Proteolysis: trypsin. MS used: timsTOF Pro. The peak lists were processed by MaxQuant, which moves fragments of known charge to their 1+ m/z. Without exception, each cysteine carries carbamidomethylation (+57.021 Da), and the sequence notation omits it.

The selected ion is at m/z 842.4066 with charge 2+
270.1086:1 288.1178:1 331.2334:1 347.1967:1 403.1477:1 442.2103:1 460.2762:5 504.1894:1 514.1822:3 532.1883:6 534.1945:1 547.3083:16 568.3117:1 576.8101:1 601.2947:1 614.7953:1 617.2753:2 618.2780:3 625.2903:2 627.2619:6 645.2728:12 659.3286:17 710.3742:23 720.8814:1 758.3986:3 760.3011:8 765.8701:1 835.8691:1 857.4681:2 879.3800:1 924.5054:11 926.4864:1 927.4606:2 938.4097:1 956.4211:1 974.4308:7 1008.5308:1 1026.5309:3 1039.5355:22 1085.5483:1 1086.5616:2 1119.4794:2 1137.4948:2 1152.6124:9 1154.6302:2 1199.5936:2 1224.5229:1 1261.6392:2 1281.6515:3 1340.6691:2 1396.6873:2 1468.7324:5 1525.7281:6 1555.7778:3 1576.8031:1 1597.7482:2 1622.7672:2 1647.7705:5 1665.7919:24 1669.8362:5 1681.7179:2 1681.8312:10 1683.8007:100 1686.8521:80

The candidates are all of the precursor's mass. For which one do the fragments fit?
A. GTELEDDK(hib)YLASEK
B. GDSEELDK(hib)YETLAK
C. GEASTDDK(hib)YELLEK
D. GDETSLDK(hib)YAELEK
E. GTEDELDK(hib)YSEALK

E

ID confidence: 90%
Interpreted peaks: 270.11: b3-H2O; 288.12: b3; 331.23: y3; 403.15: b4; 460.28: y4; 504.19: a5; 514.18: b5-H2O; 532.19: b5; 547.31: y5; 576.81: y9^2; 617.28: a6; 627.26: b6-H2O; 645.27: b6; 710.37: y6; 760.30: b7; 924.51: y7; 956.42: b8-H2O; 974.43: b8; 1039.54: y8; 1119.48: b9-H2O; 1137.49: b9; 1152.61: y9; 1224.52: b10; 1281.65: y10; 1396.69: y11; 1525.73: y12; 1683.80: p